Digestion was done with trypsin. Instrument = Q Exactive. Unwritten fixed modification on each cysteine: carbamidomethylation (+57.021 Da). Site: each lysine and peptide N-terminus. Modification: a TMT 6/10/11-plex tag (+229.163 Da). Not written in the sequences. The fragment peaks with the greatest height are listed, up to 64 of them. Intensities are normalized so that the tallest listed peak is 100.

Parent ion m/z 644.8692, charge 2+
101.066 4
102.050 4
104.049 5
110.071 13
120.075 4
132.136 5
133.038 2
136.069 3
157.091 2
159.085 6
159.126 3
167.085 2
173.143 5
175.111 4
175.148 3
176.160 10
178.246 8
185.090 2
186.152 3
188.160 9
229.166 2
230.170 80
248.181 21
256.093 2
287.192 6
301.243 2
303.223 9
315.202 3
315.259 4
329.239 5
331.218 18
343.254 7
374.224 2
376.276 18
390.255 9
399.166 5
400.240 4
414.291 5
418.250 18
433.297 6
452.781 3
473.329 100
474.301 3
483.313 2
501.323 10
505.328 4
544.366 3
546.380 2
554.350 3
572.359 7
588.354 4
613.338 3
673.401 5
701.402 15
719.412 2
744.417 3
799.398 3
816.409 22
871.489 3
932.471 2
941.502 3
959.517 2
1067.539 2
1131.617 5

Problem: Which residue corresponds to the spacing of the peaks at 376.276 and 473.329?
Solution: The gap is 97.053, which matches proline (P), residue mass 97.053.

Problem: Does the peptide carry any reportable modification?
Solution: Nope.

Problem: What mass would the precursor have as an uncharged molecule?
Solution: Applying (m/z − 1.00728) × 2 yields 1287.724 Da.

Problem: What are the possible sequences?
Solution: TSPWDPK
Est. probability: 95%

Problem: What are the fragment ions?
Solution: 473.329 (y2) | 230.170 (tag ion) | 816.409 (b5) | 331.218 (b1) | 418.250 (b2) | 376.276 (y1) | 303.223 (a1) | 390.255 (a2) | 399.166 (internal-PWD) | 400.240 (b2-H2O) | 588.354 (y3) | 871.489 (y5)

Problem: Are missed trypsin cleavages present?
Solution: None present.

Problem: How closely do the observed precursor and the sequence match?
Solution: The computed m/z is 644.8687; the error is therefore +0.7 ppm.

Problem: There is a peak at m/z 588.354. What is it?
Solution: m/z 588.354: y3, the last 3 residues (DPK), charge 1+.

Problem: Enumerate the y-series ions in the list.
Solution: y1, y2, y3 and y5.